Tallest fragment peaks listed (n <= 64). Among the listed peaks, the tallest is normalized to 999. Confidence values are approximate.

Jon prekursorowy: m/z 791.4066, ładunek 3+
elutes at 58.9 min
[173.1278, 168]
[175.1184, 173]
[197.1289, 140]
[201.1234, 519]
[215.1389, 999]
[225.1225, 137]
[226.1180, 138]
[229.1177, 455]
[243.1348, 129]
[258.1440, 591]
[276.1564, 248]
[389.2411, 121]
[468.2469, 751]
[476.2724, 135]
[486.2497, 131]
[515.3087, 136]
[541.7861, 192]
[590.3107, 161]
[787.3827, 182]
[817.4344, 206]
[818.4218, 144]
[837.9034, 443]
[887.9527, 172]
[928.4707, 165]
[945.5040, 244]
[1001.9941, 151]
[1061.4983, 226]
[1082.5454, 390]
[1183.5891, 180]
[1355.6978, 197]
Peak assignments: 173.13 internal VT-CO, 201.12 internal VT, 215.14 a2, 225.12 b2-H2O, 229.12 internal DL, 243.13 b2, 258.14 y2-H2O, 276.16 y2, 389.24 y3, 468.25 b4-H2O, 476.27 y4, 486.25 b4, 541.79 y9^2+, 590.31 y5, 787.38 y14^2+, 817.43 y7, 837.90 y15^2+, 928.47 y8-NH3, 945.50 y8, 1082.55 y9, 1183.59 y10, 1355.70 y12
Proposed sequence: EIKDLVTSMTATHQQVNSLEK
Chance of being right: 0.99
Modifications: none; Molecular formula: C100H170N28O36S; Monoisotopic mass: 2371.2053 Da; Error: -3.1 ppm; Cleavages seen: 13 of 20; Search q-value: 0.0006; Order not shown by the fragments: E1-I2, K3-D4, L5-V6, S8-M9, T10-A11, Q15-V16, E20-K21

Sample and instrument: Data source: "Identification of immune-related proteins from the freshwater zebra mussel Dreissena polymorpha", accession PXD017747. The specimen is from Dreissena polymorpha. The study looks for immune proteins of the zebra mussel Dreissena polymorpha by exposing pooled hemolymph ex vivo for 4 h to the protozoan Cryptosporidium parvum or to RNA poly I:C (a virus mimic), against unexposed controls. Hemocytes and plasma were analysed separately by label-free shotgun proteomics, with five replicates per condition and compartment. The proteins were cleaved with trypsin. The measurements were made on Q Exactive HF.